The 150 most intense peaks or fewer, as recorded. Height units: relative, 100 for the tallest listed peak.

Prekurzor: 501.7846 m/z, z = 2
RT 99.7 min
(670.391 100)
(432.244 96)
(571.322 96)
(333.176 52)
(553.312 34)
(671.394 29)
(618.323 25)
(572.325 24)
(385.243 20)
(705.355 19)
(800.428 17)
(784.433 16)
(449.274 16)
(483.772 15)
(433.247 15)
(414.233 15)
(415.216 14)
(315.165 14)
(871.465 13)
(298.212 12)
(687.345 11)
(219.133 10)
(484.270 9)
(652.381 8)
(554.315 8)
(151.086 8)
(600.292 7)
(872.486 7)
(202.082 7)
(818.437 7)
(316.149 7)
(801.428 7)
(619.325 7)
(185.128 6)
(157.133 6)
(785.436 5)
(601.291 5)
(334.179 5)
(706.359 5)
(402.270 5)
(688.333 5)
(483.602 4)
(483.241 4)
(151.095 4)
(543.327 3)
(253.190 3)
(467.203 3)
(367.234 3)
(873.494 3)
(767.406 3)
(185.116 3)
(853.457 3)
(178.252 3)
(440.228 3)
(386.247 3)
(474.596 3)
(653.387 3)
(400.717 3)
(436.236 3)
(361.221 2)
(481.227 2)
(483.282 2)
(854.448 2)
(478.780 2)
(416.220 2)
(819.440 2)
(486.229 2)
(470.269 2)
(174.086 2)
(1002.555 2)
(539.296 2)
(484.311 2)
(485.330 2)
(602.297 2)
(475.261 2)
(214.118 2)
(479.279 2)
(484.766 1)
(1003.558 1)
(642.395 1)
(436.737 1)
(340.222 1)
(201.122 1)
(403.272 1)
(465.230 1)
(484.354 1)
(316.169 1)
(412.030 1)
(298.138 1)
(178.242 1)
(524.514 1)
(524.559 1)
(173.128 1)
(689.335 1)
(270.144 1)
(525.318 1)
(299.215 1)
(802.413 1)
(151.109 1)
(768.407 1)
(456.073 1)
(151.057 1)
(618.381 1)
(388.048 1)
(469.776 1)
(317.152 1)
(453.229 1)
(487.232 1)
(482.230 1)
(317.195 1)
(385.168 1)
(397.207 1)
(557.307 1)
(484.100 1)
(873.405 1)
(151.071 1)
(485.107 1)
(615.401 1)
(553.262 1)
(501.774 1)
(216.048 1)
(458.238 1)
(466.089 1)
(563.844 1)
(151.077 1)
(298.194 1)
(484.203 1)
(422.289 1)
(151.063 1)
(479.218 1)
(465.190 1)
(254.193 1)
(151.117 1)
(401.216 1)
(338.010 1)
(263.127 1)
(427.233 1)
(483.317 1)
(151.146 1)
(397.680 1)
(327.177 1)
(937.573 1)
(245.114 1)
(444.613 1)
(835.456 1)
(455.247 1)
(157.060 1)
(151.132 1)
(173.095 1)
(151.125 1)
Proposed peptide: ALLSWVNSL (0.99)
Chemical formula: C47H75N11O13
Monoisotopic mass: 1001.5546 Da
Intensity explained: 81%
Backbone bonds with an ion: 7 of 8
Protein match: Nuclear mitotic apparatus protein 1 (NUMA1, Q14980)
Protein positions: 10-18
Organism: Homo sapiens
Fragment assignments:
y2	219.133
y3	333.176
y4	432.244
y5	618.323
y6	705.355
y7	818.437
b2	185.128
b3	298.212
b4	385.243
b5	571.322
b6	670.391
b7	784.433
b8	871.465
y2-H2O	201.122
y3-H2O	315.165
y3-NH3	316.149
y4-H2O	414.233
y4-NH3	415.216
y6-H2O	687.345
y6-NH3	688.333
y7-H2O	800.428
b4-H2O	367.234
b5-H2O	553.312
b6-H2O	652.381
b7-NH3	767.406
b8-H2O	853.457
a2	157.133
a5	543.327
a6	642.395
prec	1002.555
int NS-CO	174.086
int NS	202.082
int VN	214.118
int SWVN	487.232
b3 isotope	299.215
y3-H2O isotope	316.169
y3-NH3 isotope	317.152
y3 isotope	334.179
b4 isotope	386.247
y4-NH3 isotope	416.220
y4 isotope	433.247
b5-H2O isotope	554.315
b5 isotope	572.325
y5 isotope	619.325
b6-H2O isotope	653.387
b6 isotope	671.394
y6-NH3 isotope	689.335
y6 isotope	706.359
b7-NH3 isotope	768.407
b7 isotope	785.436
y7-H2O isotope	801.428
y7 isotope	819.440
prec isotope	1003.558

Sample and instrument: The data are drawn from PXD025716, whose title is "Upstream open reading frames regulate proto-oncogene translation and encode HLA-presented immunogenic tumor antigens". The biological source of the sample is Homo sapiens. Recorded for this sample: material: CD34-enriched hematopoietic progenitor cells from mobilized blood; clinical group: benign (no hematological malignancy); extract: HLA class I peptides (W6/32 immunoaffinity); method: nano-LC-MS/MS, Orbitrap Fusion Lumos, CID, positive. Prep note: protease digestion skipped. Fragmentation was carried out by CID.